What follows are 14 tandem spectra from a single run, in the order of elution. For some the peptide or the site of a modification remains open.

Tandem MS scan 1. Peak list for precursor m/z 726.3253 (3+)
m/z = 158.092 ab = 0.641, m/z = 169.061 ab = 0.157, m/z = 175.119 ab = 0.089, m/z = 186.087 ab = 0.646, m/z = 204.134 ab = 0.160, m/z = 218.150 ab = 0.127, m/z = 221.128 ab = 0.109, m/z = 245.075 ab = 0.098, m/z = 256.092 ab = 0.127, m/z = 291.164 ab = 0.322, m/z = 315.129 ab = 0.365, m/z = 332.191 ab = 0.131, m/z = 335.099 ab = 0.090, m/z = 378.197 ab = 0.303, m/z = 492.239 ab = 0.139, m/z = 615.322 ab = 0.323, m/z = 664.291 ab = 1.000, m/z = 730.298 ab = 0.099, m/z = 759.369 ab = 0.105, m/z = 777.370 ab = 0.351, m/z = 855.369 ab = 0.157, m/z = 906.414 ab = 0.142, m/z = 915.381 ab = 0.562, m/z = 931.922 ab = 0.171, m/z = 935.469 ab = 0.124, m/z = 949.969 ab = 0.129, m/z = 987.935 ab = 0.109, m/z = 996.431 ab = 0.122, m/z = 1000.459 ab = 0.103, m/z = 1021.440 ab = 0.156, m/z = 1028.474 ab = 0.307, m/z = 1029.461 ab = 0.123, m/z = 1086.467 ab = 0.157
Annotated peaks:
- 158.092: a2
- 169.061: b2-NH3
- 186.087: b2
- 204.134: y2
- 245.075: int. DE
- 291.164: y3
- 315.129: b3
- 378.197: y4
- 492.239: y5
- 664.291: y7
- 759.369: y8-H2O
- 777.370: y8
- 906.414: y9
- 915.381: b8
- 931.922: y17++
- 987.935: y18-NH3++
- 996.431: y18++
- 1021.440: y10
- 1028.474: b9
Proposed sequence: NAEAERDELQDEIGN[+0.9840]NSSGK - 0.85; alternatively NAEAERDELQDEIGNN[+0.9840]SSGK - 0.15
The doubt is over which residue is modified.
Calculated mass: 2175.9516 Da
Explained intensity: 76%
From protein: Myosin motor domain-containing protein (DPMN_026642, A0A9D4RDQ0)
Taxon: Dreissena polymorpha

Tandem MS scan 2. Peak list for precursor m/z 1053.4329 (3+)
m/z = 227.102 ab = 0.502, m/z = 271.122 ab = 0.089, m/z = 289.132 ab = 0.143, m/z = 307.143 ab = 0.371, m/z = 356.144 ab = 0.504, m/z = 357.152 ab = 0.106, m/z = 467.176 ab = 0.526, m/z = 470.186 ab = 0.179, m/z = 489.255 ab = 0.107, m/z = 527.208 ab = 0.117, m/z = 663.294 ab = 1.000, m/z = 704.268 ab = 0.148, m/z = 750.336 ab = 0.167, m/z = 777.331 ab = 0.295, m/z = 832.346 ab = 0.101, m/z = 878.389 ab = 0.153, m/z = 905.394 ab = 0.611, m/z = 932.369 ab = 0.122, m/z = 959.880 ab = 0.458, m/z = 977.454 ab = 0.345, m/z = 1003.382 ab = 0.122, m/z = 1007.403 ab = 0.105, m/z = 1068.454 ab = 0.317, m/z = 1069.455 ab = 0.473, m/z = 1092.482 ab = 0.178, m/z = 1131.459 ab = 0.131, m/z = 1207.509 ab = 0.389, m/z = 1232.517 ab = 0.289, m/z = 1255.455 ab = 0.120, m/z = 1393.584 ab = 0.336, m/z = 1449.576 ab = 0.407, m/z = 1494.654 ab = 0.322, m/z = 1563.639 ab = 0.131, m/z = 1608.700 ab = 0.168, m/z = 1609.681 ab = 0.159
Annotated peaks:
- 271.122: b2-H2O
- 289.132: b2
- 489.255: y4
- 704.268: b6
- 750.336: y6
- 878.389: y7
- 932.369: b10
- 977.454: y8
- 1003.382: b11
- 1069.455: y17-NH3++
- 1092.482: y9
- 1131.459: b12
- 1207.509: y10
- 1393.584: y11
- 1494.654: y12
- 1609.681: y13
Proposed sequence: KC[+57.0215]EGNDGGGGAQEC[+57.0215]KN[+0.9840]TWDDVQC[+57.0215]TGWAR isolated at M+1 - 0.70; alternatively KC[+57.0215]EGNDGGGGAQEC[+57.0215]KNTWDDVQC[+57.0215]TGWAR isolated at M+2 - 0.10; alternatively KC[+57.0215]EGNDGGGGAQ[+0.9840]EC[+57.0215]KNTWDDVQC[+57.0215]TGWAR isolated at M+1 - 0.05
A deamidated peptide is hard to tell from a heavier isotope of the unmodified one.

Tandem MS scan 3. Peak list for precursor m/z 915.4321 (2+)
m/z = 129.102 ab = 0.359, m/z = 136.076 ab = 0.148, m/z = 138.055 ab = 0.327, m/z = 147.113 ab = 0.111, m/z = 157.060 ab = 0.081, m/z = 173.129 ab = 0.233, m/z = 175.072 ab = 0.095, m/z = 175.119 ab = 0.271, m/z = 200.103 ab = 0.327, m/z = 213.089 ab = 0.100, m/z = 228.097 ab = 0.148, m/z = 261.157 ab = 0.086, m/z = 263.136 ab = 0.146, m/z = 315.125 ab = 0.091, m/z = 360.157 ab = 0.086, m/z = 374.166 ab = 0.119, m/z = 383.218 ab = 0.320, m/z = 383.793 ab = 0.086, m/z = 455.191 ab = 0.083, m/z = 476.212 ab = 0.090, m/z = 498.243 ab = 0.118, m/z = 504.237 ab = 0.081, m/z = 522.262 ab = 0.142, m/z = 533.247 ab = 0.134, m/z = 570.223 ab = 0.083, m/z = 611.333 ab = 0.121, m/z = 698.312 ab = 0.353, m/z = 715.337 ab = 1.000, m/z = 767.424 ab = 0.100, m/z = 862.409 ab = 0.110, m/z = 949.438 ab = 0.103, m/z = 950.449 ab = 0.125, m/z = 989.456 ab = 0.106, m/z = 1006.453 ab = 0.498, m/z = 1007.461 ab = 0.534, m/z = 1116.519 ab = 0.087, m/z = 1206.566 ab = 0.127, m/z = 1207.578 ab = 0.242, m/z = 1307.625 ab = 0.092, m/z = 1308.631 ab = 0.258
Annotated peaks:
- 129.102: y1-H2O
- 147.113: y1
- 157.060: b2-H2O
- 175.072: b2
- 228.097: b3-H2O
- 261.157: y2
- 374.166: b4
- 455.191: int. PNNE
- 504.237: y4
- 698.312: y6-NH3
- 715.337: y6
- 862.409: y7
- 949.438: y8
- 950.449: y8 isotope
- 1006.453: y9
- 1007.461: y9 isotope
- 1206.566: y11
- 1207.578: y11 isotope
- 1307.625: y12
- 1308.631: y12 isotope
Proposed sequence: SSAQFTSIGSFPNNENK isolated at M+2 - 0.99
Calculated mass: 1826.8435 Da
Explained intensity: 60%
From protein: VWFD domain-containing protein (DPMN_085264, A0A9D3YFR2)
Taxon: Dreissena polymorpha

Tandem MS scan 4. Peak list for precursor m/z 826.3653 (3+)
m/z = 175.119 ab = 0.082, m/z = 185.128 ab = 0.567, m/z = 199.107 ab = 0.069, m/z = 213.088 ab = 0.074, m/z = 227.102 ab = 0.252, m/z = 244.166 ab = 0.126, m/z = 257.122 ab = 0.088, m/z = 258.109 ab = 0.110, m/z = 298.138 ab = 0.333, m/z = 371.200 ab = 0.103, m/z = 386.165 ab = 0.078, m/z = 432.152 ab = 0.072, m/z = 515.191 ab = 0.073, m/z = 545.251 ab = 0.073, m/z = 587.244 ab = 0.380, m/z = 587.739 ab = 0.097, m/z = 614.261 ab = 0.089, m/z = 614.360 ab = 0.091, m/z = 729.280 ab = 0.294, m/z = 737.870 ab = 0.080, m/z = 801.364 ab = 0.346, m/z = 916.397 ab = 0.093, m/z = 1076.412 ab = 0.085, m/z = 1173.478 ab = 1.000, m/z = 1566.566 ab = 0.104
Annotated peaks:
- 185.128: b2
- 199.107: int. PE-CO
- 227.102: int. PE
- 257.122: int. GAQ
- 298.138: int. PEA
- 371.200: y3
- 432.152: int. C[+57.0215]GVD
- 515.191: int. PEAC[+57.0215]G
- 545.251: y4
- 587.244: y10++
- 614.261: int. PEAC[+57.0215]GV
- 801.364: y7
- 916.397: y8
- 1076.412: y9
- 1173.478: y10
Proposed sequence: ALLPEAC[+57.0215]GVDMFPC[+57.0215]DGAQC[+71.0371]HSK - 0.40

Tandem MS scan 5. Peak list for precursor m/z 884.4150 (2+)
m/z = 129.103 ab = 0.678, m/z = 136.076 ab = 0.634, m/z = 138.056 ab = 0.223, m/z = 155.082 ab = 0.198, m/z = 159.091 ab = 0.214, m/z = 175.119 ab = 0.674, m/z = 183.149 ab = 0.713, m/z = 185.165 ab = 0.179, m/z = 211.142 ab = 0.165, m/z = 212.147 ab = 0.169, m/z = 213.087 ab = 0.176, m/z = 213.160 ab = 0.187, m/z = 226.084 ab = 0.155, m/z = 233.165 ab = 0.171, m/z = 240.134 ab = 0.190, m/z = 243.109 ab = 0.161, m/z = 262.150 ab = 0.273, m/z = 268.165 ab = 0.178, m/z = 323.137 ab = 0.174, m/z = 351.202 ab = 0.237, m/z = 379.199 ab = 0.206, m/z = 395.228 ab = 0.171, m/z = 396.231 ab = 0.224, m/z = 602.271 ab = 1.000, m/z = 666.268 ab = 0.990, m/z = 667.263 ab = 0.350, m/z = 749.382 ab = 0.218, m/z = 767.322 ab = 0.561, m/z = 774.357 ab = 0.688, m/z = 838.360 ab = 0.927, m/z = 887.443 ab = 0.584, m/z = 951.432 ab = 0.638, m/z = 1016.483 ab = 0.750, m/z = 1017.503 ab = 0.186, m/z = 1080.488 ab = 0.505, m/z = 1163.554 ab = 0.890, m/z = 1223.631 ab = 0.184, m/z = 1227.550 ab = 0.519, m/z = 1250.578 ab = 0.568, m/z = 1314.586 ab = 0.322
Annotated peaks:
- 175.119: y1
- 226.084: b3-NH3
- 243.109: b3
- 268.165: int. GPL
- 323.137: b4-NH3
- 602.271: y5-CH4SO
- 666.268: y5
- 767.322: y6
- 774.357: y7-CH4SO
- 838.360: y7
- 887.443: y8-CH4SO
- 951.432: y8
- 1016.483: y9-CH4SO
- 1080.488: y9
- 1163.554: y10-CH4SO
- 1227.550: y10
- 1250.578: y11-CH4SO
- 1314.586: y11
Proposed sequence: GQGPLSFELATPM[+15.9949]SC[+57.0215]R isolated at M+1 - 0.95
Calculated mass: 1765.8127 Da
Explained intensity: 63%

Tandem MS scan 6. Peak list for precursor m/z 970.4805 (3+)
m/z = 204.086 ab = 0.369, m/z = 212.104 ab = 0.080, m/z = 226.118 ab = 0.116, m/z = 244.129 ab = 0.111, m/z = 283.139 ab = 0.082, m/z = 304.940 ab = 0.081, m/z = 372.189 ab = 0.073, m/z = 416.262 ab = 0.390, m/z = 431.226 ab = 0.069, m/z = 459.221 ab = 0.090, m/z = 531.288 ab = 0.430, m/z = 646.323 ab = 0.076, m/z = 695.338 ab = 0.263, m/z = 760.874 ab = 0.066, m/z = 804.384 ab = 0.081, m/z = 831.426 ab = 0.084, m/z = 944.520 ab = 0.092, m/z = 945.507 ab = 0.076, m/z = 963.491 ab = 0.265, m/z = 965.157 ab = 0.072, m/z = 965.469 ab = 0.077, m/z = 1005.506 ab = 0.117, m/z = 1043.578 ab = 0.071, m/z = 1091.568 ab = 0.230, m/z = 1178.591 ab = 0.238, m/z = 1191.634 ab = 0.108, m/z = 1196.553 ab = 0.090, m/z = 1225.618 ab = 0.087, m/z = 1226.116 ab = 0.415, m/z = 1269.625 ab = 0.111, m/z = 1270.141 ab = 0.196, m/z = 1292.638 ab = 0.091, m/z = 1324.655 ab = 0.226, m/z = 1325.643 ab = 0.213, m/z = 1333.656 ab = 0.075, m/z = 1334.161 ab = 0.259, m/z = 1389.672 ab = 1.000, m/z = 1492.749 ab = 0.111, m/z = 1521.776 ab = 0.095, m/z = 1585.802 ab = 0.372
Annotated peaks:
- 212.104: int. PN
- 226.118: b2-H2O
- 244.129: b2
- 283.139: b3-H2O
- 372.189: b4
- 416.262: y3
- 431.226: a5
- 459.221: b5
- 531.288: y4
- 646.323: y5
- 695.338: y12++
- 760.874: b15++
- 963.491: y8
- 965.469: b19-NH3++
- 1091.568: y9
- 1178.591: y10
- 1196.553: b12
- 1226.116: y22++
- 1269.625: y23++
- 1292.638: y11
- 1324.655: b13
- 1333.656: y25++
- 1389.672: y12
- 1585.802: y14
Proposed sequence: DKGASPGDIAVYKPVPNSQGFLDDLQR + a sodium ion in place of a proton (+21.982 Da) (site open) - 0.90
From protein: Vitellogenin domain-containing protein (DPMN_192633, A0A9D4BFA6)
Taxon: Dreissena polymorpha

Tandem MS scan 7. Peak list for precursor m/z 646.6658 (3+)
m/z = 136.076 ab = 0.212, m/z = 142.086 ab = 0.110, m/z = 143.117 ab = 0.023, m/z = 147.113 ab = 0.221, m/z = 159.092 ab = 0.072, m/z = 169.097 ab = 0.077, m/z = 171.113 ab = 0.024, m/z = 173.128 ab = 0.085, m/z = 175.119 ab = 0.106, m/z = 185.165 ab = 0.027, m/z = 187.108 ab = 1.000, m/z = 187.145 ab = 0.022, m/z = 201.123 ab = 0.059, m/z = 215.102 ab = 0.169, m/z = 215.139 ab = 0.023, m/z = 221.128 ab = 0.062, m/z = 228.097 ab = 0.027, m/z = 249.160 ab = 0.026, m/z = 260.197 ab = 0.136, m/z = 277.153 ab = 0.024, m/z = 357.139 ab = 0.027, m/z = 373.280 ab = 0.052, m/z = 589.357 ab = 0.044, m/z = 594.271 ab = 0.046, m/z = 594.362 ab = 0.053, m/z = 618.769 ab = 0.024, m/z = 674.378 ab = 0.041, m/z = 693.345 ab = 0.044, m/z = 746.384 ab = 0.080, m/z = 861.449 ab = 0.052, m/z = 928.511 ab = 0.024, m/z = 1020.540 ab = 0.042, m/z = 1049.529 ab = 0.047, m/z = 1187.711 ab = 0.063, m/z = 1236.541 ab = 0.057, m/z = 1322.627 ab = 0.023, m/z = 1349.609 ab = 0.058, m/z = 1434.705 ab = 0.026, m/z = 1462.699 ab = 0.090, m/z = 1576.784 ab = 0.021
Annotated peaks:
- 136.076: immonium Y
- 147.113: y1
- 187.108: a2
- 187.145: y3++
- 215.102: b2
- 249.160: int. LY-CO
- 260.197: y2
- 277.153: int. LY
- 373.280: y3
- 594.362: y10++
- 674.378: y11++
- 861.449: y15++
- 1187.711: y10
Proposed sequence: DVSGTEC[+57.0215]PGDRLYILIK isolated at M+2 - 0.85
Calculated mass: 1934.9772 Da
Explained intensity: 61%
From protein: Peptidoglycan-recognition protein (DPMN_065851, A0A9D3YWQ1)
Taxon: Dreissena polymorpha

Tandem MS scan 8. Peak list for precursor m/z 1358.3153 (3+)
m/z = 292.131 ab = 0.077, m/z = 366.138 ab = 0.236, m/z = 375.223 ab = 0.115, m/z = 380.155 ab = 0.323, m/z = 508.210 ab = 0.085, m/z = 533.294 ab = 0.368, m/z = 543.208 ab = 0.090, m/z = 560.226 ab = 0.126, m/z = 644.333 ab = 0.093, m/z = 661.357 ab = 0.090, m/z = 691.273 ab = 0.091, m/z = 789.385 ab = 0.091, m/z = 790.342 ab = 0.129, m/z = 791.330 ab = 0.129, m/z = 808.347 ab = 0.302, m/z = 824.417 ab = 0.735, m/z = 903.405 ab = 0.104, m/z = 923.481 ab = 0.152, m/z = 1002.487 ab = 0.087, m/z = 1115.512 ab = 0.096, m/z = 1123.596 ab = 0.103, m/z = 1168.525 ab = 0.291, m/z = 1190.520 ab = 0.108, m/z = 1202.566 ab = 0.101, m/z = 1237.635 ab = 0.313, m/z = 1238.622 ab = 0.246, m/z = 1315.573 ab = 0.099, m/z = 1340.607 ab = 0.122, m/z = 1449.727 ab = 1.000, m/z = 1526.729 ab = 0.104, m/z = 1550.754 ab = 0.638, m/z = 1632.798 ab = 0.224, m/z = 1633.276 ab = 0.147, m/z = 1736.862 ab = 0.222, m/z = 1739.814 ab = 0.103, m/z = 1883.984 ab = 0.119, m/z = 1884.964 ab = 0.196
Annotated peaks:
- 292.131: int. YQ
- 375.223: y3
- 508.210: b5
- 533.294: y5
- 644.333: y6-NH3
- 661.357: y6
- 691.273: b7-H2O
- 790.342: b8-H2O
- 791.330: b8-NH3
- 808.347: b8
- 824.417: y7
- 923.481: y8
- 1123.596: y10
- 1168.525: b22++
- 1237.635: y11
- 1449.727: y13
- 1550.754: y14
- 1632.798: y30++
- 1736.862: y16
Proposed sequence: TFSGDSNVNVEVKQDGGGEHMFSVTPDNSLVYQSADLK isolated at M+1 - 0.80; alternatively TFSGDSNVNVEVKQ[+0.9840]DGGGEHMFSVTPDNSLVYQSADLK - 0.05
A deamidated peptide is hard to tell from a heavier isotope of the unmodified one.
From protein: Uncharacterized protein (DPMN_108189, A0A9D4QKP6)
Taxon: Dreissena polymorpha

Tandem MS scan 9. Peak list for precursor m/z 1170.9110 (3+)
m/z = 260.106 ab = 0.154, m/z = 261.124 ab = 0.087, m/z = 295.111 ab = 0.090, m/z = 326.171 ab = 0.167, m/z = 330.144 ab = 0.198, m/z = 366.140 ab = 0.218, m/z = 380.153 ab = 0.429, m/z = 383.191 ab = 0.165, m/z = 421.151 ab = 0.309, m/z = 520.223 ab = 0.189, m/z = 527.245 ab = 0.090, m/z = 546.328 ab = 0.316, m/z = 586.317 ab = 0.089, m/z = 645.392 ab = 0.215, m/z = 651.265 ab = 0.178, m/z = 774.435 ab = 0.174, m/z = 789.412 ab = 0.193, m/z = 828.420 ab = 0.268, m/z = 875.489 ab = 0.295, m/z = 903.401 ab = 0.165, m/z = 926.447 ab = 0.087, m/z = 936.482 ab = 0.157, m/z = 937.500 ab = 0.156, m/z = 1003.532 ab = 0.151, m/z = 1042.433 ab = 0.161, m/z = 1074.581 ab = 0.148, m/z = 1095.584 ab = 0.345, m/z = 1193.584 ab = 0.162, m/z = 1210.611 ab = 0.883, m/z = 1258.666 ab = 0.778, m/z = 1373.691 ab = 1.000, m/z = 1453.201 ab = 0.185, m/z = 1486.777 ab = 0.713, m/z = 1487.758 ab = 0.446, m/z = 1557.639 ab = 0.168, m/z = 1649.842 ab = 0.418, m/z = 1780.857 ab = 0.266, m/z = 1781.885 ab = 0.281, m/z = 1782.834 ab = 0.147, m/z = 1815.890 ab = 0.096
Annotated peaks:
- 260.106: int. C[+57.0215]V
- 261.124: int. PY
- 295.111: int. MY
- 326.171: int. PID
- 383.191: int. GPID
- 520.223: int. PYC[+57.0215]V
- 527.245: int. PAQTE
- 546.328: y5
- 586.317: y11++
- 645.392: y6
- 651.265: int. PYC[+57.0215]VM
- 774.435: y7
- 828.420: b8
- 875.489: y8
- 1003.532: y9
- 1074.581: y10
- 1095.584: b11
- 1193.584: b12-NH3
- 1210.611: b12
- 1258.666: y12
- 1373.691: y13
- 1486.777: y14
- 1649.842: y15
- 1780.857: y16
Proposed sequence: ASGLKQNEGPIDPYC[+57.0215]VMYLDSPAQTEVSNVVK isolated at M+1 - 0.90
Calculated mass: 3508.6854 Da
Explained intensity: 68%
From protein: C2 domain-containing protein (DPMN_127761, A0A9D4GZK6)
Taxon: Dreissena polymorpha

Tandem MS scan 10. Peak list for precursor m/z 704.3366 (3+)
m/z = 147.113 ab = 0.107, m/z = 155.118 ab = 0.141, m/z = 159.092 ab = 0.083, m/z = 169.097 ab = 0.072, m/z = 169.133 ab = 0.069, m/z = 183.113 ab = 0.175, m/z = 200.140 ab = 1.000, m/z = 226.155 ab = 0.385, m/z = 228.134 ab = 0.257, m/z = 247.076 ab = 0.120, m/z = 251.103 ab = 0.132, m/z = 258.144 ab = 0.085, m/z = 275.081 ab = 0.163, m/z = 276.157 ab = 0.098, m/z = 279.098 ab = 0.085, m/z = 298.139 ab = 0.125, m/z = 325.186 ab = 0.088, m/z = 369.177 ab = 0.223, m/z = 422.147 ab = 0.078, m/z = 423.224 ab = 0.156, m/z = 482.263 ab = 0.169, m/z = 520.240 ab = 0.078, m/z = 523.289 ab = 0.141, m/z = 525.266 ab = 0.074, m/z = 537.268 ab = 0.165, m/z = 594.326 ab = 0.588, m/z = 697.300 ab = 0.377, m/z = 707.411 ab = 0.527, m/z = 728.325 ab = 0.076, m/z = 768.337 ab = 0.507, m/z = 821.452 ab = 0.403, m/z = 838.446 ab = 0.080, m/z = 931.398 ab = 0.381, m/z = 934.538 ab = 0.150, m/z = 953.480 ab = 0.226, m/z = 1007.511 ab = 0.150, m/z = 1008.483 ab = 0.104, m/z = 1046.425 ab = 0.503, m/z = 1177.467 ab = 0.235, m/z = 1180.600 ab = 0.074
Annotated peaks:
- 147.113: y1
- 200.140: a2
- 226.155: int. KP
- 228.134: b2
- 247.076: int. MD
- 251.103: int. DY-CO
- 258.144: y2-H2O
- 275.081: int. C[+57.0215]N
- 276.157: y2
- 279.098: int. DY
- 422.147: int. C[+57.0215]NF
- 423.224: y3
- 520.240: y4-NH3
- 537.268: y4
- 697.300: y5
- 768.337: y6
- 821.452: b8
- 931.398: y7
- 934.538: b9
- 1046.425: y8
- 1177.467: y9
- 1180.600: b11
Proposed sequence: NLT[-18.0106]KPVDALMDYAC[+57.0215]NFEK - 0.50; alternatively NLTKPVD[-18.0106]ALMDYAC[+57.0215]NFEK - 0.35
The doubt is over which residue is modified.
From protein: Uncharacterized protein (DPMN_187128, A0A9D4DMR7)
Taxon: Dreissena polymorpha

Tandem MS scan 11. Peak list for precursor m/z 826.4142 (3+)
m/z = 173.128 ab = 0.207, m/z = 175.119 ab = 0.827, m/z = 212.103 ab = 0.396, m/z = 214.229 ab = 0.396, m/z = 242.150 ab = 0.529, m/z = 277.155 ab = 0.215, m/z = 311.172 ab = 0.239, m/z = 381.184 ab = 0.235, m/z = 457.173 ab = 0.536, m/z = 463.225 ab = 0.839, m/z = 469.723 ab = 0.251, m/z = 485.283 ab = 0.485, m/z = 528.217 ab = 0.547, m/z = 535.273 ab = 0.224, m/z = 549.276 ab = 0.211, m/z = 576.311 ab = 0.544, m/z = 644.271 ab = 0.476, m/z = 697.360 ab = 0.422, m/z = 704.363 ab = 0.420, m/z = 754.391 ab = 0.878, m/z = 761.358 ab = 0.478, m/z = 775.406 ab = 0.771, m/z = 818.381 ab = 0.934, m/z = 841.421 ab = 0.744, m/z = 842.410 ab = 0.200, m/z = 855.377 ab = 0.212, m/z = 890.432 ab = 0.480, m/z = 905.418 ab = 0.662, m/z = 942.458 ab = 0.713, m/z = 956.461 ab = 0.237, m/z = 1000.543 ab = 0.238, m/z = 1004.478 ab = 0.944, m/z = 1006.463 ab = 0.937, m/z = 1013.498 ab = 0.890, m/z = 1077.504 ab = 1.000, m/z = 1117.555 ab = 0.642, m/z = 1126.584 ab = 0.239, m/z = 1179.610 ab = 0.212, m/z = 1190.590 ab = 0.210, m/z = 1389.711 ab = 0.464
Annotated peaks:
- 175.119: y1
- 242.150: int. AIG
- 381.184: y6++
- 457.173: b4-NH3
- 485.283: y4-CH4SO
- 528.217: b5-NH3
- 549.276: y4
- 697.360: y6-CH4SO
- 761.358: y6
- 818.381: y7
- 841.421: y8-CH4SO
- 905.418: y8
- 942.458: y9-CH4SO
- 956.461: b10-H2O
- 1006.463: y9
- 1013.498: y10-CH4SO
- 1077.504: y10
- 1126.584: y11-CH4SO
- 1190.590: y11
Proposed sequence: QMVDAIGASTLQAIATSGPDM[+15.9949]QVR isolated at M+1 - 0.90
Calculated mass: 2475.2098 Da
Explained intensity: 54%

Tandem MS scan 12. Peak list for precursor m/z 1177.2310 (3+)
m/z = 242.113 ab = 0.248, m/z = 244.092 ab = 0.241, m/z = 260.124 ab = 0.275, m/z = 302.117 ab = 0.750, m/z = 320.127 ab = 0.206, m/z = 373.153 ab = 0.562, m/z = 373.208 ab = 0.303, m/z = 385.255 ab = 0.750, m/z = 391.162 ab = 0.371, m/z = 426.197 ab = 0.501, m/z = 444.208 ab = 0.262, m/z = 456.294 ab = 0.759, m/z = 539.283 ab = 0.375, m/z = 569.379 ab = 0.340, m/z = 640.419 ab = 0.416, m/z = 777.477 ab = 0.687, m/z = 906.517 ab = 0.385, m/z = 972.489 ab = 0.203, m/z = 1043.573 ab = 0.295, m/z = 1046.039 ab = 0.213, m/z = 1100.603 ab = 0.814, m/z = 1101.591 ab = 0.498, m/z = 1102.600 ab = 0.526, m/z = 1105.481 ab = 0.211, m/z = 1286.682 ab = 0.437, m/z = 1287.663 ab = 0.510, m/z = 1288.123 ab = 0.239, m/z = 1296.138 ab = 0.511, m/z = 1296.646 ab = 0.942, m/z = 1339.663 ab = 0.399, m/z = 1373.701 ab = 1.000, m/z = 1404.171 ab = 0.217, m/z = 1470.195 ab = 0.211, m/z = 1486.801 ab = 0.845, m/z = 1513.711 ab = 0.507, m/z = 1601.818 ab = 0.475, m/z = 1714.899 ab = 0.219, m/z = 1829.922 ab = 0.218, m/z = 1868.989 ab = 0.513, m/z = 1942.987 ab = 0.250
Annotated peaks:
- 242.113: int. STA-H2O
- 260.124: int. STA
- 302.117: b3-H2O
- 320.127: b3
- 373.153: b4-H2O
- 373.208: int. STAL
- 385.255: y3
- 391.162: b4
- 456.294: y4
- 569.379: y5
- 640.419: y6
- 777.477: y7
- 906.517: y8
- 1043.573: y9
- 1100.603: y10
- 1286.682: y11
- 1296.138: y22++
- 1296.646: y22++ isotope
- 1339.663: y23++
- 1373.701: y12
- 1404.171: y24++
- 1486.801: y13
- 1601.818: y14
- 1714.899: y15
- 1942.987: y17
Proposed sequence: MSTALSMESPFEQFNNLDISWGHEHAIAPLR isolated at M+1 - 0.75; alternatively MSTALSMESPFEQFNN[+0.9840]LDISWGHEHAIAPLR - 0.20
A deamidated peptide is hard to tell from a heavier isotope of the unmodified one.
From protein: VWFD domain-containing protein (DPMN_105036, A0A9D4H8U5)
Taxon: Dreissena polymorpha

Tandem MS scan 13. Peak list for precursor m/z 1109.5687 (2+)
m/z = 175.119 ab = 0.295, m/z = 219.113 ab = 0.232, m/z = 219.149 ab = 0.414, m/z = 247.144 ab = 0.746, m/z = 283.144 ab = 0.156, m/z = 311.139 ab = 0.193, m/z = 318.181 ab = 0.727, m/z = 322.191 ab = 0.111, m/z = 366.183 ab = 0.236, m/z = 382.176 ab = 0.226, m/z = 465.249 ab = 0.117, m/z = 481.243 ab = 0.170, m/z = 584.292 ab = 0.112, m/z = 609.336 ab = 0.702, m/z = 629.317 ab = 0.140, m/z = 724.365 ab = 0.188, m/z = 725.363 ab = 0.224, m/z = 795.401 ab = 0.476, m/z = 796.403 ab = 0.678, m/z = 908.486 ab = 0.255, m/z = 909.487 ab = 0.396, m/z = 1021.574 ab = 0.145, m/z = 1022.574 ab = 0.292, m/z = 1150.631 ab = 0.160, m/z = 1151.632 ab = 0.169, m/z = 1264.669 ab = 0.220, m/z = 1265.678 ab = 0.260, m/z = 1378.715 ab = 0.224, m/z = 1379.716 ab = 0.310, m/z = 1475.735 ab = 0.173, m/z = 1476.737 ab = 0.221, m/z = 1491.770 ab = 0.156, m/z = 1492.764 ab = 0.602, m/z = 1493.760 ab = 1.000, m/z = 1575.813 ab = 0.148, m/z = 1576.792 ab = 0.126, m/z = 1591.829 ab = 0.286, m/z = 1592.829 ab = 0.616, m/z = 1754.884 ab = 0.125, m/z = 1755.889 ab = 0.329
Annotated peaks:
- 175.119: y1
- 219.149: a2
- 247.144: b2
- 318.181: b3
- 322.191: y2
- 366.183: int. FAF
- 382.176: int. AFY
- 465.249: b4
- 481.243: int. AFYV
- 609.336: y5
- 724.365: y6
- 795.401: y7
- 908.486: y8
- 1021.574: y9
- 1491.770: y13
Proposed sequence: VFAFYVNNNQLIADSSLFR - 0.75

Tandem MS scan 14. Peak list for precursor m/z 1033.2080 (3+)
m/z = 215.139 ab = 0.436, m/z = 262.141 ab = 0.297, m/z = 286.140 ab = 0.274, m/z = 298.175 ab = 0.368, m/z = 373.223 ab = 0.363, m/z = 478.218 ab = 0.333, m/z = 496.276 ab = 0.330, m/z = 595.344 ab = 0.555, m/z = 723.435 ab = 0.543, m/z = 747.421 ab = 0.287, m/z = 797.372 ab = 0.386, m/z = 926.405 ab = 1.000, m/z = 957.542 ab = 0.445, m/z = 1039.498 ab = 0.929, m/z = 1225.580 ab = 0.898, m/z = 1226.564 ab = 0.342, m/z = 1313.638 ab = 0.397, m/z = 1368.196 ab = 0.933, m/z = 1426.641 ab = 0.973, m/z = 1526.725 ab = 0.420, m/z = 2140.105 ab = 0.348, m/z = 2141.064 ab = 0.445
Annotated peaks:
- 262.141: y2
- 286.140: int. IDG
- 373.223: int. PFK
- 478.218: y4
- 496.276: int. PIDGL
- 595.344: int. PIDGLV
- 797.372: y7
- 926.405: y8
- 957.542: b9
- 1039.498: y9
- 1225.580: y10
- 1426.641: y12
Proposed sequence: AYKPIDGLVPFKEIVNSWIEFATSEDK isolated at M+1 - 0.80; alternatively AYKPIDGLVPFKEIVN[+0.9840]SWIEFATSEDK - 0.10
A deamidated peptide is hard to tell from a heavier isotope of the unmodified one.
From protein: EF-hand domain-containing protein (DPMN_065613, A0A9D3YSH6)
Taxon: Dreissena polymorpha

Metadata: Source species: Dreissena polymorpha. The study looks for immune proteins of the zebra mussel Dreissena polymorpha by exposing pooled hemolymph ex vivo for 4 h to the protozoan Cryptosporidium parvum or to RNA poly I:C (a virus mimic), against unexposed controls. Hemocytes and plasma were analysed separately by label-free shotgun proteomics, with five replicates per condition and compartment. Digestion of the proteins employed trypsin. The instrument in this experiment was Q Exactive HF.